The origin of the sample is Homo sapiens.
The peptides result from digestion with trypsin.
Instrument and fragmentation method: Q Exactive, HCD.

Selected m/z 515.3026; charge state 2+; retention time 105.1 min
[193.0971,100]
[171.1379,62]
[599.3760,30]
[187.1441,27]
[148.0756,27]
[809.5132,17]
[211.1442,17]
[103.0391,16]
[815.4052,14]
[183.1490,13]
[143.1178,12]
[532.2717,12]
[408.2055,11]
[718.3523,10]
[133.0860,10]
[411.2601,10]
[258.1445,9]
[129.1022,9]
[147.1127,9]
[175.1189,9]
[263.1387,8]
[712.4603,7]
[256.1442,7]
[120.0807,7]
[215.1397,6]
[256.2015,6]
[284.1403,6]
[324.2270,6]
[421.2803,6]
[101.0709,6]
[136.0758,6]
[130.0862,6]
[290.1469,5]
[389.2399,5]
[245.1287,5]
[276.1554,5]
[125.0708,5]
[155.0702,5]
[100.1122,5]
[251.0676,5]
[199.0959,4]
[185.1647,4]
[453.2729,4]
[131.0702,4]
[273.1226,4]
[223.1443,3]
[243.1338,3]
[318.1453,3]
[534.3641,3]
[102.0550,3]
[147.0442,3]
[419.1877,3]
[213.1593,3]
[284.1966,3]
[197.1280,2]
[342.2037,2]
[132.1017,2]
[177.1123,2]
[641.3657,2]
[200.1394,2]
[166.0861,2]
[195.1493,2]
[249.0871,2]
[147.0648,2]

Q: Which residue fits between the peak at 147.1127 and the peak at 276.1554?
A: The peaks are 129.0427 apart, matching glutamate (E) with residue mass 129.0426.

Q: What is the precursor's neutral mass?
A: By the relation M = (m/z − 1.00728) × 2, M is 1028.591 Da.

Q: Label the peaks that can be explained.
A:
y1	147.1127
y2	276.1554
y3	389.2399
y5	599.3760
y6	712.4603
y7	809.5132
b2	318.1453
b5	641.3657
y1-H2O	129.1022
y1-NH3	130.0862
y2-H2O	258.1445
a1	193.0971
a2	290.1469
LPL internal	324.2270
PLPL internal	421.2803
PLIE internal	453.2729
PLPLI internal	534.3641
imm(E)	102.0550
imm(Y)	136.0758

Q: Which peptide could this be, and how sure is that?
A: [+57.0215]-YPLPLIEK, strong

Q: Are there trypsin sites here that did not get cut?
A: No missed cleavages.